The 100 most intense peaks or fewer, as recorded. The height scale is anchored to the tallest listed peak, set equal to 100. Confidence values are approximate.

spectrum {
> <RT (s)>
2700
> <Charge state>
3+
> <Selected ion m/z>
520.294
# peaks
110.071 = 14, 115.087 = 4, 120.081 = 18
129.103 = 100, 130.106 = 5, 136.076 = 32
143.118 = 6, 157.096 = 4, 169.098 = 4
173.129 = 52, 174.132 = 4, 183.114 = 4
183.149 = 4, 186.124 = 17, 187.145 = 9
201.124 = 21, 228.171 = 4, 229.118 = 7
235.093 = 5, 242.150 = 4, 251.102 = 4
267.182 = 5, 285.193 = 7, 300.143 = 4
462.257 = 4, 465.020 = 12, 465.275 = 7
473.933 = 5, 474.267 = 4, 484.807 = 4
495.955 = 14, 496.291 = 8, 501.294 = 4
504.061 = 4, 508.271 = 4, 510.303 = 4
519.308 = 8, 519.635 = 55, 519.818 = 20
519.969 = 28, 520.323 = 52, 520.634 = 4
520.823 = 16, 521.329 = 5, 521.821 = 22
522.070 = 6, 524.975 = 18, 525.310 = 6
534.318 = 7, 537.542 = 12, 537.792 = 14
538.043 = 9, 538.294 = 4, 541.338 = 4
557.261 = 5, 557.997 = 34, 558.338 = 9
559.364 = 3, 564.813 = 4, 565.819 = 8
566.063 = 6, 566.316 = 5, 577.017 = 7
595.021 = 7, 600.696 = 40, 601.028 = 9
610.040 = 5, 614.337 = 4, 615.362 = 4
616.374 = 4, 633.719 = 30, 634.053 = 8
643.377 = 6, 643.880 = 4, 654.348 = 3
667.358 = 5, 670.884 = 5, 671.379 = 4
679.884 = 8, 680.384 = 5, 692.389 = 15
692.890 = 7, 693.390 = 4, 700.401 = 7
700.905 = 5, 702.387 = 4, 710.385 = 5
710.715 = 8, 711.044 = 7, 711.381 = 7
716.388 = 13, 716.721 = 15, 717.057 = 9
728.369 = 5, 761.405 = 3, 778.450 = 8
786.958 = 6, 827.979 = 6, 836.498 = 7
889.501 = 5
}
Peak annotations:
235.093: y2 +TD
462.257: y4 +KV
761.405: y7 +EGL
889.501: y8 +K
565.819: y10 2+ +LQ
615.362: y11 2+ +V
679.884: y12 2+ +E
201.124: b2 +TV
670.884: y12-H2O 2+
183.114: b2-H2O
173.129: a2
174.132: a2 isotope
566.316: y10 2+ isotope
671.379: y12-H2O 2+ isotope
680.384: y12 2+ isotope
Putative IDs:
#1 TVEVLQKEGLKVTD	99%
Mods: none
Formula: C68H119N17O24
Matched intensity: 13%
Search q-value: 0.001
Source protein: Uridine 5'-monophosphate synthase (UMPS, P11172)
Organism: Homo sapiens
Order not shown by the fragments: T1-V2, L5-Q6, E8-L10, K11-V12, T13-D14

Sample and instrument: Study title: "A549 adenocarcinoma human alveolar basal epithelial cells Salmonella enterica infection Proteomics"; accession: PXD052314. Organisms in this study: Escherichia coli and Homo sapiens. Sample details: strain: A549; material: cells. Data were acquired on peptides that had not been treated with a protease. Fragment spectra were generated by HCD and measured on Orbitrap Exploris 480.